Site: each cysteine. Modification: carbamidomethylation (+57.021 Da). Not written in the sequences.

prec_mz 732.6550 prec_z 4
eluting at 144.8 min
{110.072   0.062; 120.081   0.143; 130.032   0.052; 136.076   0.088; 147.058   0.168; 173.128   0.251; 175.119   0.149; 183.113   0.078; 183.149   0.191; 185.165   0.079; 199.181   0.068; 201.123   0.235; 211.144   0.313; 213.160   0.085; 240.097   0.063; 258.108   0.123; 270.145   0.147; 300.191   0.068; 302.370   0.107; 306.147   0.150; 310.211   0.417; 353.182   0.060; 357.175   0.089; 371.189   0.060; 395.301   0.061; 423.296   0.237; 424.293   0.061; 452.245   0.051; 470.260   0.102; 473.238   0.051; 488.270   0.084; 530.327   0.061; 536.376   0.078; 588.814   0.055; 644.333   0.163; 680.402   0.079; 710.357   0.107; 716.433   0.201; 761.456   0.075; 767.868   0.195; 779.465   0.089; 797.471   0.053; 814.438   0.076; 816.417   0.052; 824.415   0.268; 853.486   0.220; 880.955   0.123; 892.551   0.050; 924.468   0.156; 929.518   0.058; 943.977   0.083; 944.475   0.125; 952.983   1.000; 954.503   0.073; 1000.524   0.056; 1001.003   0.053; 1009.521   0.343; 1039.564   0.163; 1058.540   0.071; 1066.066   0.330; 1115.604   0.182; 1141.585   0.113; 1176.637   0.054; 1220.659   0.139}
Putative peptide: LSSTVPLVILGSLLDDQHWHSVLLER (prob. 0.99)
Mods: none; Molecular formula: C133H215N35O39; Intensity explained: 81%; Backbone bonds with an ion: 17 of 25; Species: Mus musculus; Stretches of unproven order: L1-S2, S3-V5, P6-L7, D16-Q17, S21-V22, L23-E25
Labelled peaks:
{110.072   0.062 <H immonium>; 120.081   0.143 <none>; 130.032   0.052 <none>; 136.076   0.088 <none>; 147.058   0.168 <none>; 173.128   0.251 <a2>; 175.119   0.149 <y1>; 183.113   0.078 <b2-H2O>; 183.149   0.191 <internal-PL-CO>; 185.165   0.079 <internal-LV-CO>; 199.181   0.068 <none>; 201.123   0.235 <b2>; 211.144   0.313 <internal-PL>; 213.160   0.085 <internal-LV>; 240.097   0.063 <none>; 258.108   0.123 <none>; 270.145   0.147 <b3-H2O>; 300.191   0.068 <internal-SVL>; 302.370   0.107 <none>; 306.147   0.150 <none>; 310.211   0.417 <internal-VPL>; 353.182   0.060 <none>; 357.175   0.089 <none>; 371.189   0.060 <b4-H2O>; 395.301   0.061 <none>; 423.296   0.237 <internal-PLVI>; 424.293   0.061 <internal-PLVI isotope>; 452.245   0.051 <none>; 470.260   0.102 <b5-H2O>; 473.238   0.051 <none>; 488.270   0.084 <b5>; 530.327   0.061 <y4>; 536.376   0.078 <internal-PLVIL>; 588.814   0.055 <y9++>; 644.333   0.163 <y10-NH3++>; 680.402   0.079 <b7-H2O>; 710.357   0.107 <y11++>; 716.433   0.201 <y6>; 761.456   0.075 <none>; 767.868   0.195 <y12++>; 779.465   0.089 <b8-H2O>; 797.471   0.053 <b8>; 814.438   0.076 <none>; 816.417   0.052 <none>; 824.415   0.268 <y13++>; 853.486   0.220 <y7>; 880.955   0.123 <y14++>; 892.551   0.050 <b9-H2O>; 924.468   0.156 <y15++>; 929.518   0.058 <none>; 943.977   0.083 <y16-H2O++>; 944.475   0.125 <y16-NH3++>; 952.983   1.000 <y16++>; 954.503   0.073 <none>; 1000.524   0.056 <y17-H2O++>; 1001.003   0.053 <y17-NH3++>; 1009.521   0.343 <y17++>; 1039.564   0.163 <y8>; 1058.540   0.071 <none>; 1066.066   0.330 <y18++>; 1115.604   0.182 <y19++>; 1141.585   0.113 <b21-NH3++>; 1176.637   0.054 <y9>; 1220.659   0.139 <y21++>}

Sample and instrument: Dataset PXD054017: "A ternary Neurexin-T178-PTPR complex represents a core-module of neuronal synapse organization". Organisms in this study: Mus musculus and Rattus norvegicus. Sample conditions: material: brain membrane fraction; treatment: none (input membranes); method: Q Exactive HF-X, HCD top25. The enzyme used for digestion was trypsin. How were the ions fragmented? By HCD.